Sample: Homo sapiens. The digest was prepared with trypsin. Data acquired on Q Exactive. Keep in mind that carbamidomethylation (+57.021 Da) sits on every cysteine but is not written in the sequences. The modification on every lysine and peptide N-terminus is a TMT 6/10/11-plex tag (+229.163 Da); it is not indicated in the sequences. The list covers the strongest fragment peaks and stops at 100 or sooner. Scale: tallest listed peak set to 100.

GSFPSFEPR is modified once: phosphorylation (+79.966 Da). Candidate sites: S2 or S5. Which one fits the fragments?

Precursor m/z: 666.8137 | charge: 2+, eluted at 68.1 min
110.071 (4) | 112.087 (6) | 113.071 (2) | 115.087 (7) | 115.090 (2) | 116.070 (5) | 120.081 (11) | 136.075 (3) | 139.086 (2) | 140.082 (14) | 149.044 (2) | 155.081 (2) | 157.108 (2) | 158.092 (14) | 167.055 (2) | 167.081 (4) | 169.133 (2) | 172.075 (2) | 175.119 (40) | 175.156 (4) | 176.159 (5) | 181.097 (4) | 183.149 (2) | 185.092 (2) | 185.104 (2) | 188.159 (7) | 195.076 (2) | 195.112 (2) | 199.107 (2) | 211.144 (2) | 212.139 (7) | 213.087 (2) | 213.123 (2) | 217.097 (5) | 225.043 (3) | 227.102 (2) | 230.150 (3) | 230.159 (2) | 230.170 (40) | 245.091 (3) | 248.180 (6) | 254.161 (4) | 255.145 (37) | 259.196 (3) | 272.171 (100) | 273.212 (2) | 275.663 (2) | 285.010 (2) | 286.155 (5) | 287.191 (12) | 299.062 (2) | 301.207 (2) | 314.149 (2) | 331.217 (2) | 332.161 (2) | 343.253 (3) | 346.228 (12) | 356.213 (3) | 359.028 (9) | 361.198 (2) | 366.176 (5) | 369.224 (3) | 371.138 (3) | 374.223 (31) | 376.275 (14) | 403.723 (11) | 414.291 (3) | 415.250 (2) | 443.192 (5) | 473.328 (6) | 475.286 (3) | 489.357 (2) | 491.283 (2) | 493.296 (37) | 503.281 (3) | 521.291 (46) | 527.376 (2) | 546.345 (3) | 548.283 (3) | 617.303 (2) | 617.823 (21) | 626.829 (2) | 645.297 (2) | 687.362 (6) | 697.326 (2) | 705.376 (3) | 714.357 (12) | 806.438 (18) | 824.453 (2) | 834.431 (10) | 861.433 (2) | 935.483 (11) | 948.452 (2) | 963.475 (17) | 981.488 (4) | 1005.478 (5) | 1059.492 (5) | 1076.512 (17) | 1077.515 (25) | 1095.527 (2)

Supporting ion data: b2 at 374.223 and b3 at 521.291. Fit: S5, not S2. The site turns out to be S5: GSFPS[Phospho]FEPR.

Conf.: 99%
Fragment matches:
- y2, 272.17
- b3, 521.29
- whole tag, 230.17
- y1, 175.12
- a3, 493.30
- y2-NH3, 255.15
- b2, 374.22
- parent-H3PO4^2+, 617.82
- b7-H3PO4, 963.48
- y1-NH3, 158.09
- b1, 287.19
- y6-H3PO4, 714.36
- a2, 346.23
- immonium F, 120.08
- b6-H3PO4, 834.43
- immonium R-NH3, 112.09
- b5-H3PO4, 687.36
- y2-H2O, 254.16
- a1, 259.20
- b3-H2O, 503.28
- b2-H2O, 356.21
- y4, 548.28
- int(SFP-H2O), 314.15
- int(EP), 227.10
- int(EP-CO), 199.11
- int(SFP), 332.16
- y5-H3PO4, 617.30
- y1-H2O, 157.11
- y8-H3PO4, 948.45